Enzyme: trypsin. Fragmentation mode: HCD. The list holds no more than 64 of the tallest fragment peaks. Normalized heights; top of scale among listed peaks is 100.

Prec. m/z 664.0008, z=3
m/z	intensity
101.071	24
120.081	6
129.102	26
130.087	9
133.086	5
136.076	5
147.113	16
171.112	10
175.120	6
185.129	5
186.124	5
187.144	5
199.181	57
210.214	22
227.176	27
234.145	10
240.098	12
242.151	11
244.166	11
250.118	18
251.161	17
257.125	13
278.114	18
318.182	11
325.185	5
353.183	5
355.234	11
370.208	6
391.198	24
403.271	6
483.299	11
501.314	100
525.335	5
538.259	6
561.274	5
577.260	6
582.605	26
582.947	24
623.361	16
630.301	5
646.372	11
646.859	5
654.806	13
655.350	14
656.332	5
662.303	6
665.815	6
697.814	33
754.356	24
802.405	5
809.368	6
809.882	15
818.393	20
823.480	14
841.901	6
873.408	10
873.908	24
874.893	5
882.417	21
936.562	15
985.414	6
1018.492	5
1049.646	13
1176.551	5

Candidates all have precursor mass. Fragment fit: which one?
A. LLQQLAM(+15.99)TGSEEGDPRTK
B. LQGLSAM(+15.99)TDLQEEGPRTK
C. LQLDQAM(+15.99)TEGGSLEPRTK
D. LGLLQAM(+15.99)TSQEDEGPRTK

Candidate A: LLQQLAM(+15.99)TGSEEGDPRTK. Matched b and y fragment ions: 14 for A, 5 for B, 6 for C and 7 for D.

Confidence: almost certain, 99%
Identified fragments: 147.113 (y1), 501.314 (y4), 251.161 (y4²⁺), 802.405 (y7), 1018.492 (y9), 538.259 (y10²⁺), 1176.551 (y11), 662.303 (y12²⁺), 697.814 (y13²⁺), 754.356 (y14²⁺), 818.393 (y15²⁺), 882.417 (y16²⁺), 227.176 (b2), 355.234 (b3), 129.102 (y1-H2O), 130.087 (y1-NH3), 655.350 (y6-H2O), 656.332 (y6-NH3), 630.301 (y12-CH4SO²⁺), 665.815 (y13-CH4SO²⁺), 809.882 (y15-NH3²⁺), 873.408 (y16-H2O²⁺), 873.908 (y16-NH3²⁺), 199.181 (a2), 185.129 (internal LA), 242.151 (internal LQ), 257.125 (internal QQ), 370.208 (internal LQQ), 101.071 (Imm-Q)
Probable co-eluting peptide: NYLLSLPHKNK [z=2] - 278.114 (b2), 391.198 (b3), 623.361 (y5), 823.480 (y7), 936.562 (y8), 1049.646 (y9)